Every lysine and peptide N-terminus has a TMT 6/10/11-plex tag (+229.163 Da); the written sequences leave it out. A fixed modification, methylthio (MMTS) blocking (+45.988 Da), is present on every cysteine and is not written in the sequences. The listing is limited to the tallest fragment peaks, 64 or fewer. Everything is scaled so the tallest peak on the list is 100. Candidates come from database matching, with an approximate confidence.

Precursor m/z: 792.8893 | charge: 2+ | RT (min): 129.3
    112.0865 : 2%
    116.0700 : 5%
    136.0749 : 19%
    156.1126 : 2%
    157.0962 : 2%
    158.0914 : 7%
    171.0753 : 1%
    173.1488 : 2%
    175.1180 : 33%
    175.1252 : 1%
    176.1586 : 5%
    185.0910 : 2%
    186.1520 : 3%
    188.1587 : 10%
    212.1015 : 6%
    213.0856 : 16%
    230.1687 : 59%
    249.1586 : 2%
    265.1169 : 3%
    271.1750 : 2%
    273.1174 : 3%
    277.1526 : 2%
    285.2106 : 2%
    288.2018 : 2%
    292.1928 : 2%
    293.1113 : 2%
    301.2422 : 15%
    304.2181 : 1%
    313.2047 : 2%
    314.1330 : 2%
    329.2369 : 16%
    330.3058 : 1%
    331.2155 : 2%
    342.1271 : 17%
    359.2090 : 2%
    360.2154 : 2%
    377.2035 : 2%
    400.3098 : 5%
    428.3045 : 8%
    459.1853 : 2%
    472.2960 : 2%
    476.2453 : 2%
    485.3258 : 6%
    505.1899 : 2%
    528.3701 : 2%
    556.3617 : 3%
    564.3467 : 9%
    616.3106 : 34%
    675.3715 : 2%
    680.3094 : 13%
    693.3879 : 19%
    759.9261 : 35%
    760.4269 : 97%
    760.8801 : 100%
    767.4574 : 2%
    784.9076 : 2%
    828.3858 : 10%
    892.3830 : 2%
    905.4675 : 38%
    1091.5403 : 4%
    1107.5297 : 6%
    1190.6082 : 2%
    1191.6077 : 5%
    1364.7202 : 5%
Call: M[Oxidation]TSDPDEYLLR
Confidence in the match: 99%
Also possible: n/a
Modified residues: oxidation on M1
Formula: C65[13C]4H110N15[15N]O24S
Calculated mass: 1583.7704 Da
Precursor mass error: -4.0 ppm
Bonds covered: 7 of 10
Peak labels: 112.0865 is imm R-NH3; 136.0749 is imm Y; 158.0914 is y1-NH3+; 175.1180 is y1+; 230.1687 is cleaved tag; 271.1750 is y2-NH3+; 288.2018 is y2+; 342.1271 is internal PDE; 377.2035 is b1+; 505.1899 is internal PDEY; 564.3467 is y4+; 616.3106 is b4-CH4SO+; 675.3715 is y5-H2O+; 680.3094 is b4+; 693.3879 is y5+; 828.3858 is b6-CH4SO+; 892.3830 is b6+; 905.4675 is y7+; 1107.5297 is y9+

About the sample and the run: The study's record names Mus musculus and Rattus norvegicus. Enzymatic digestion was performed using trypsin. Instrument of acquisition: Q Exactive HF.